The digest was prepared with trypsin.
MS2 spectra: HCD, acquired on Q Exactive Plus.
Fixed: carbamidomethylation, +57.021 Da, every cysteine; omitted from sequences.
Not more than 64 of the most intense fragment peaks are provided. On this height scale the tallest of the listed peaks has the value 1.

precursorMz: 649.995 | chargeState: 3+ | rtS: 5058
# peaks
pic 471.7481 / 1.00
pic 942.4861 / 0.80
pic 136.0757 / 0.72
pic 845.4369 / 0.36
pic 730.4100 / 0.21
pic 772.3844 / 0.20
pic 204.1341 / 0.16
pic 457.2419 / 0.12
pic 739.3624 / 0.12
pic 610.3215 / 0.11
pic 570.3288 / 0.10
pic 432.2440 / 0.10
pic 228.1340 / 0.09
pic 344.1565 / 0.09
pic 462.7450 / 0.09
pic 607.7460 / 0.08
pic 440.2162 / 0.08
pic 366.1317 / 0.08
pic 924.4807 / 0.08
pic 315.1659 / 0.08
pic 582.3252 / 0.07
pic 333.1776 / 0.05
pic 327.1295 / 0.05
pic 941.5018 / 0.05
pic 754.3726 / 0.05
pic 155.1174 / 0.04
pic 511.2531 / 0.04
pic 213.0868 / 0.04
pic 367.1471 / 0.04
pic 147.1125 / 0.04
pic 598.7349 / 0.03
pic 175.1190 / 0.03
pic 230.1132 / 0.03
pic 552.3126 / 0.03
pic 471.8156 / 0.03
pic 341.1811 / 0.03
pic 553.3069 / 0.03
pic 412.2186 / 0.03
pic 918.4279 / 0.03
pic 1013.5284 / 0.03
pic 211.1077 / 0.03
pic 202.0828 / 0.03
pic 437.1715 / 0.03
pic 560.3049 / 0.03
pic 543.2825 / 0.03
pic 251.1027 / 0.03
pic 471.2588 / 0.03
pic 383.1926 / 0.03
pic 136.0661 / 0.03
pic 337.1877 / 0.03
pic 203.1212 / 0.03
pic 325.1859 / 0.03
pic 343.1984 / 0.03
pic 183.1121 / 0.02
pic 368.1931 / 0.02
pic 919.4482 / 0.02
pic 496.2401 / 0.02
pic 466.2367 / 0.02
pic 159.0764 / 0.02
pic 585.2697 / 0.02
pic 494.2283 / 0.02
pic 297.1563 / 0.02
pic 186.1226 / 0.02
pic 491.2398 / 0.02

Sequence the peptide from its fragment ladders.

A precursor at m/z 649.995 with charge 3+ means a neutral mass of 1946.963 Da.

With water plus a proton (19.018) as the starting point, the y ladder from the C-terminus reads:
y1 147.1125: +128.0947 = K
y2 204.1341: +57.0216 = G
y3 333.1776: +129.0435 = E
y4 432.2440: +99.0664 = V
y5 560.3049: +128.0609 = Q
y7 730.4100: +170.1051 = a gap, perhaps A + V, or G + L/I
y8 845.4369: +115.0269 = tentatively D
y9 942.4861: +97.0492 = P
y10 1013.5284: +71.0423 = A
Spacing between the final y ion and MH+: 934.44 = an open gap

From the N-terminus, the b series, with one proton (1.007) as its origin:
b2 228.1340: +227.1267 = a gap, perhaps A + R, or L/I + N, or Q + V
b3 315.1659: +87.0319 = S
b5 457.2419: +142.0760 = tentatively A + A
b6 570.3288: +113.0869 = L/I
b8 772.3844: +202.0556 = a gap, perhaps D + S

Across the two ladders, b 772.3844 to the complement of y 1013.5284: 163.06 = Y

Together the steps give {227.1267}S{142.0760}L{202.0556}YAP{115.0269}{170.1051}QVEGK, with each open stretch written as its mass. Mass does not tell L from I, so L stands for either.

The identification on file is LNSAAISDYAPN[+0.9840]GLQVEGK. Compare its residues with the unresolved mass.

227.1267 Da is LN, whose residues add up to 227.127.
142.0760 Da is AA, whose residues add up to 142.074.
202.0556 Da is SD, whose residues add up to 202.059.
115.0269 Da is N[+0.9840], whose residues add up to 115.027.
170.1051 Da is GL, whose residues add up to 170.106.
Its calculated mass is 1946.959 Da, and the precursor gives 1946.963.

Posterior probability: 99%
Peak assignments:
mz,ion
136.0757,immonium Y
147.1125,y1
159.0764,int SA
186.1226,y2-H2O
202.0828,int NS
204.1341,y2
211.1077,b2-NH3
213.0868,int PN[+0.9840]
228.1340,b2
230.1132,int SAA
297.1563,b3-H2O
315.1659,b3
333.1776,y3
343.1984,int SAAI
344.1565,int NSAA
366.1317,int SDY
368.1931,b4-H2O
383.1926,int PN[+0.9840]GL
432.2440,y4
440.2162,b5-NH3
457.2419,b5
462.7450,y9-H2O(2+)
471.7481,y9(2+)
511.2531,int PN[+0.9840]GLQ
543.2825,y5-NH3
552.3126,b6-H2O
560.3049,y5
570.3288,b6
610.3215,int PN[+0.9840]GLQV
730.4100,y7
754.3726,b8-H2O
772.3844,b8
845.4369,y8
918.4279,b9-NH3
924.4807,y9-H2O
942.4861,y9
1013.5284,y10